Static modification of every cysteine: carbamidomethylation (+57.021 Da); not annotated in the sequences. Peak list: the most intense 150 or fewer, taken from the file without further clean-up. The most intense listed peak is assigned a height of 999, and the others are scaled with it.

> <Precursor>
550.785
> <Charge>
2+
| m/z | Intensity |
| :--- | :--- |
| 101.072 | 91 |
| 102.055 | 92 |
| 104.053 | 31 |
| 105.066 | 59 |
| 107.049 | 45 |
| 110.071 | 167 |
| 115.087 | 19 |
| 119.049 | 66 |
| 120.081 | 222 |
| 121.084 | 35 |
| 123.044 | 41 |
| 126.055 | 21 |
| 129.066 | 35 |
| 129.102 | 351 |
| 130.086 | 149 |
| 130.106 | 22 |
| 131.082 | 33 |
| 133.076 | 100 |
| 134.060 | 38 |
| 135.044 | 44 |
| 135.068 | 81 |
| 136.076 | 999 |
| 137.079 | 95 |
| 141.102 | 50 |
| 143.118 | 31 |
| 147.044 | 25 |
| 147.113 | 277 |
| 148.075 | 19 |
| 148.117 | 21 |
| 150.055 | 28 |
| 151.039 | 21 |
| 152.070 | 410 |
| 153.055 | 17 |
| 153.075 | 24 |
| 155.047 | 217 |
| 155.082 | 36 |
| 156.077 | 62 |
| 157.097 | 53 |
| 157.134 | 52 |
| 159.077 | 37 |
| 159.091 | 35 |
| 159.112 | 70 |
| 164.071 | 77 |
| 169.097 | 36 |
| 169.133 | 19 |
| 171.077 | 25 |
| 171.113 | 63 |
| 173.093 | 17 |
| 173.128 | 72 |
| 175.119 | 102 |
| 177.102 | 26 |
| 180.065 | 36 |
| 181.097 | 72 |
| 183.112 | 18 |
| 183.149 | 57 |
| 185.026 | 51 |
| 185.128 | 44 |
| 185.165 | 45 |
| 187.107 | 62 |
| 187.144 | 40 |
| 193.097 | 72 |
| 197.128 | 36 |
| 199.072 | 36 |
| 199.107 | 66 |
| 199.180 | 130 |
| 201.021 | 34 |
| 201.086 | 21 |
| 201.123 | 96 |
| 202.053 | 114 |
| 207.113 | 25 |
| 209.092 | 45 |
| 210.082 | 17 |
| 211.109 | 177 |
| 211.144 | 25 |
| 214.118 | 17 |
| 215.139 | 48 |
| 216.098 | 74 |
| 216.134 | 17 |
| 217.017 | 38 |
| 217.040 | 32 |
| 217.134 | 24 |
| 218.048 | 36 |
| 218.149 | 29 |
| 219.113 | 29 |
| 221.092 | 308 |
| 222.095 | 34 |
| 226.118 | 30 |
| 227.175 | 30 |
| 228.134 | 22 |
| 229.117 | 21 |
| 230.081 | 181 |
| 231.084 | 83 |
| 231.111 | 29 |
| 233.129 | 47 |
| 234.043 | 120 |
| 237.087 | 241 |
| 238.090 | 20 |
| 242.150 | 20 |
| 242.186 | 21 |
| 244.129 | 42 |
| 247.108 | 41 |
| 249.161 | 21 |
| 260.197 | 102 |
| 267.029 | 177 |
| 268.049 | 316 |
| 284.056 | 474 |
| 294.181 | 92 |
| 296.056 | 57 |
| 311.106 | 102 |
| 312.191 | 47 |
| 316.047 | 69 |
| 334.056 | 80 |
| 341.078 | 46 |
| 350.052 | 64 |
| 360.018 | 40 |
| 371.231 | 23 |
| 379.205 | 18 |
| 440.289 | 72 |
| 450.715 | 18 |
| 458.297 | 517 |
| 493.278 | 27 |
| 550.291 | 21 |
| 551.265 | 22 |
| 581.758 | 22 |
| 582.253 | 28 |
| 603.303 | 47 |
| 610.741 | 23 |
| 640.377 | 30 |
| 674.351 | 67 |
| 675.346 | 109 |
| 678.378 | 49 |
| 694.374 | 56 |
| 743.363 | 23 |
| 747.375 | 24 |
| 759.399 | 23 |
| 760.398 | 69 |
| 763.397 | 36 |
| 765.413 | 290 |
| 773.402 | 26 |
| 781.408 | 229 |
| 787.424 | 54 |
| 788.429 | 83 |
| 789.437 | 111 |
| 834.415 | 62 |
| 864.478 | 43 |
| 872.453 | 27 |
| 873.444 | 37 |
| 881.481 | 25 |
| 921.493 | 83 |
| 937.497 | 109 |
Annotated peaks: nothing assigned
Candidate: not identified

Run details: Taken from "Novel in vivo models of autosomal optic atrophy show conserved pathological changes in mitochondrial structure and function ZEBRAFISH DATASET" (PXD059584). The biological source of the sample is Danio rerio. Digestion was done with trypsin. What were the spectra measured on? Q Exactive. These are deconvoluted peaks, so an ion of higher charge, the precursor included, can appear at its 1+ m/z.